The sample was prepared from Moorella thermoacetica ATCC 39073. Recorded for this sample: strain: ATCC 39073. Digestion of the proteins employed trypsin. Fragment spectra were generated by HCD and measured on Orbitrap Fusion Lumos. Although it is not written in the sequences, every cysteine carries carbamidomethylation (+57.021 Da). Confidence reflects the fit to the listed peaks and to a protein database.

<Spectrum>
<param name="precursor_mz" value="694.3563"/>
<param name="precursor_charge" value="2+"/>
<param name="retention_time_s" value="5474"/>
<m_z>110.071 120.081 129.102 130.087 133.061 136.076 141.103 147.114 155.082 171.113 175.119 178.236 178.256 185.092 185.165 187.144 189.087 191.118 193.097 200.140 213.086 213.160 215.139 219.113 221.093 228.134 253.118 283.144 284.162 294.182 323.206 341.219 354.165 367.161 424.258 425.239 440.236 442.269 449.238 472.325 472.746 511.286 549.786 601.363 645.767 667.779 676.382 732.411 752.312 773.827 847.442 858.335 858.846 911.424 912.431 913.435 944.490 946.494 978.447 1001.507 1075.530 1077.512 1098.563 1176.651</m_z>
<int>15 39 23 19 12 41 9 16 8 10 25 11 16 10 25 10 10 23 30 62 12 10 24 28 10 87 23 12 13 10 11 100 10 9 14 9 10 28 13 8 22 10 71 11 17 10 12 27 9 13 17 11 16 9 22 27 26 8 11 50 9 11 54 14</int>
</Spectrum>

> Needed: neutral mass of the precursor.
The expression (m/z − 1.00728) × 2 evaluates to 1386.698 Da.

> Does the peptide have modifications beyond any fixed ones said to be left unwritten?
No modification to report.

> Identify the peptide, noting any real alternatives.
AFAPGPDMEALLR
Certainty: very high

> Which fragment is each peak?
imm(F): 120.08
y1: 175.12
a2: 191.12
b2: 219.11
int(PGPD): 367.16
y4: 472.33
y8++: 472.75
y10++: 549.79
y5: 601.36
y6: 732.41
y7: 847.44
y8: 944.49
y9: 1001.51
y10: 1098.56

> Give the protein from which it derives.
Radical SAM (Moth_0554, Q2RL05), residues 73 to 85 (other genes whose proteins hold it: 3).